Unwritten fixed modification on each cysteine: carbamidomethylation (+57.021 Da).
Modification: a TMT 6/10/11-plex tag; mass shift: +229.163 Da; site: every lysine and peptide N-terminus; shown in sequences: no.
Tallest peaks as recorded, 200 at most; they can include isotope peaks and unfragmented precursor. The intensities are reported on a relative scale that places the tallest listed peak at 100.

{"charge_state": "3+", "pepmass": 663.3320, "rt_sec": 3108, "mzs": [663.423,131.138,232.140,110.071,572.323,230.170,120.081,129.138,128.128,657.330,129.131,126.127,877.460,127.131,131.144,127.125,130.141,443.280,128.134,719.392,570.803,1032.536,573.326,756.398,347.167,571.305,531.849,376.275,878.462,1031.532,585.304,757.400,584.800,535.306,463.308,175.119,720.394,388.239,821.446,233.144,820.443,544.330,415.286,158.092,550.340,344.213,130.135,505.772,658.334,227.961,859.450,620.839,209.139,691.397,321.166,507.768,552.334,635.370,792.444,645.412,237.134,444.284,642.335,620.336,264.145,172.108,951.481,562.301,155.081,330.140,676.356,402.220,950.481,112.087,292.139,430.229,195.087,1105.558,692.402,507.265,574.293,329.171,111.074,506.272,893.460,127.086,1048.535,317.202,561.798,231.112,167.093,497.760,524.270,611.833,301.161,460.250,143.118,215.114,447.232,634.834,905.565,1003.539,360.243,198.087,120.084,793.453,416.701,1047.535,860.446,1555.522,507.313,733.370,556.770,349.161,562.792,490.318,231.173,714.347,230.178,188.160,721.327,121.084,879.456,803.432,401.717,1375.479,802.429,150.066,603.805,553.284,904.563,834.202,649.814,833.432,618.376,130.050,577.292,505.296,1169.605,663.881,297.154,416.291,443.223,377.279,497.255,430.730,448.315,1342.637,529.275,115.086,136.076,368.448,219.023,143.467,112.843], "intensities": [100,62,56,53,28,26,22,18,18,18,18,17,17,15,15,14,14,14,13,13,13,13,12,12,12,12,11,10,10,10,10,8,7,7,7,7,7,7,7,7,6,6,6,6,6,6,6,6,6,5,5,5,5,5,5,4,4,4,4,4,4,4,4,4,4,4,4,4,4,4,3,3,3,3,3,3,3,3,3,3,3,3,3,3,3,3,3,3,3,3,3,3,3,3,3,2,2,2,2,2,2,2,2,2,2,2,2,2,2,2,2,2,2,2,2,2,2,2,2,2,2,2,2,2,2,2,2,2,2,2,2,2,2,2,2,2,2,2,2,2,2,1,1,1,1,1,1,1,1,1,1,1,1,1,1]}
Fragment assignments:
175.119 → y1+ +R
232.140 → y2+ +G
347.167 → y3+ +N[+0.9840]
460.250 → y4+ +L
574.293 → y5+ +N
721.327 → y6+ +M[+15.9949]
344.213 → b2+ +GG
443.280 → b3+ +V
572.323 → b4+ +E
719.392 → b5+ +F
820.443 → b6+ +T
877.460 → b7+ +G
1031.532 → b9+ +PG
584.800 → b10++ +H
158.092 → y1-NH3+
215.114 → y2-NH3+
330.140 → y3-NH3+
443.223 → y4-NH3+
756.398 → y7-CH4SO+
893.460 → y8-CH4SO+
950.481 → y9-CH4SO+
1047.535 → y10-CH4SO+
802.429 → b6-H2O+
859.450 → b7-H2O+
415.286 → a3+
544.330 → a4+
691.397 → a5+
792.444 → a6+
1003.539 → a9+
657.330 → prec-H2O+++
127.086 → int GP-CO
155.081 → int GP
167.093 → int GH-CO
195.087 → int GH
209.139 → int HV-CO
237.134 → int HV
292.139 → int PGH
349.161 → int GPGH
110.071 → imm. H
112.087 → imm. R-NH3
120.081 → imm. F
230.170 → whole tag
126.127 → reporter ion
127.125 → reporter ion
127.131 → reporter ion
128.128 → reporter ion
128.134 → reporter ion
129.131 → reporter ion
129.138 → reporter ion
130.135 → reporter ion
130.141 → reporter ion
131.138 → reporter ion
131.144 → reporter ion
111.074 → imm. H iso1
121.084 → imm. F iso1
231.173 → whole tag iso1
233.144 → y2+ iso1
416.291 → a3+ iso1
444.284 → b3+ iso1
573.326 → b4+ iso1
585.304 → b10++ iso1
692.402 → a5+ iso1
720.394 → b5+ iso1
757.400 → y7-CH4SO+ iso1
793.453 → a6+ iso1
803.432 → b6-H2O+ iso1
821.446 → b6+ iso1
860.446 → b7-H2O+ iso1
878.462 → b7+ iso1
951.481 → y9-CH4SO+ iso1
Proposed peptide: GGVEFTGPGHVM[+15.9949]NLN[+0.9840]GR (98%)
PTMs: oxidation on M12 and deamidation on N15
Monoisotopic mass: 1986.9785 Da
Precursor error: -2.2 ppm
Backbone bonds with an ion: 14 of 16
Protein match: Female sterile (1) M3 (fs(1)M3, Q9W451)
Organism: Drosophila melanogaster
Observed mass: 1986.974 Da
Residues whose order the peaks leave open: G1-G2, P8-G9

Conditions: The sample was sourced from Drosophila melanogaster. Digested with trypsin. Mass spectrometer: Orbitrap Fusion. Fragmentation method: HCD.